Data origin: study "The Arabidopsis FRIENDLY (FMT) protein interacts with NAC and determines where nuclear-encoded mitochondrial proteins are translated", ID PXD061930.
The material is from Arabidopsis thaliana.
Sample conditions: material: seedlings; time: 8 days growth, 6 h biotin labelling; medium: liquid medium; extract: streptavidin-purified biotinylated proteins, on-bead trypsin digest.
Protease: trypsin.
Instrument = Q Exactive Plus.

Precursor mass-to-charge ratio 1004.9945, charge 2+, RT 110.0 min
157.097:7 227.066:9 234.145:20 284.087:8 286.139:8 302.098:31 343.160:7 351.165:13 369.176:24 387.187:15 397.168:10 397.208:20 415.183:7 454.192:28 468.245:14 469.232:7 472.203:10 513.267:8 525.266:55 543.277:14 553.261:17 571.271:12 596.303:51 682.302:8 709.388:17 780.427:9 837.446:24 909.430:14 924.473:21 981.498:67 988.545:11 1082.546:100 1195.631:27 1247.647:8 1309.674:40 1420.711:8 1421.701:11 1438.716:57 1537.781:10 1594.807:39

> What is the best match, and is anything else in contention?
{"EDGIGVENLTGSGAIAGAYSK": "secure"}

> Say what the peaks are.
GV internal	157.097
b2-18	227.066
y2	234.145
b3-18	284.087
DGI internal	286.139
b3	302.098
VEN internal	343.160
a4	387.187
b4-18	397.168
y3	397.208
b4	415.183
b5-18	454.192
y4	468.245
b5	472.203
y5	525.266
a6	543.277
b6-18	553.261
b6	571.271
y6	596.303
b7-18	682.302
y7	709.388
y8	780.427
y9	837.446
b9-18	909.430
y10	924.473
y11	981.498
y12	1082.546
y13	1195.631
y14	1309.674
y15-18	1420.711
y15-17	1421.701
y15	1438.716
y16	1537.781
y17	1594.807